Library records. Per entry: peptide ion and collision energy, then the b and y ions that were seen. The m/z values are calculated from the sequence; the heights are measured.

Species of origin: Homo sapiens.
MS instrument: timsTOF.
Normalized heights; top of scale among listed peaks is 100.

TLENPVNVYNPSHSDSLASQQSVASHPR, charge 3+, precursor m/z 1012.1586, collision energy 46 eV
344.182	67	b3
409.231	41	y3
458.225	84	b4
496.263	54	y4
548.778	82	y10^2
584.297	57	y11^2
654.346	62	b6
666.368	46	y6
753.400	63	y7
768.389	74	b7
853.914	100	y16^2
867.457	100	b8
881.459	48	y8
945.956	51	y18^2
1013.479	92	b19^2
1084.509	30	y20^2
1134.044	9	y21^2
1289.126	31	y24^2
1346.147	62	y25^2
1410.668	31	y26^2

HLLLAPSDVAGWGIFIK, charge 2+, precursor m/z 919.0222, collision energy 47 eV
251.150	24	b2
364.234	57	b3
407.265	39	y3
477.318	100	b4
548.355	49	b5
577.371	39	y5
645.408	30	b6
732.440	14	b7
763.450	43	y6
820.472	29	y7
847.467	33	b8
891.509	23	y8
946.536	29	b9
990.577	28	y9
1017.573	24	b10
1074.594	27	b11
1192.636	28	y11
1289.689	34	y12
1360.726	21	y13
1430.779	10	b14
1586.894	33	y15

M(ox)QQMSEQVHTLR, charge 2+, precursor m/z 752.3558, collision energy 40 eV
276.101	100	b2
389.251	52	y3
404.160	92	b3
526.310	53	y4
622.232	17	b5
625.378	45	y5
969.511	58	y8
1228.610	40	y10

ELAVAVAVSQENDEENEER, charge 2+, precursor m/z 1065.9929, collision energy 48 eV
243.134	86	b2
484.277	69	b5
547.247	49	y4
583.345	75	b6
654.382	100	b7
753.451	62	b8
840.483	12	b9
1163.445	83	y9
1548.641	52	y13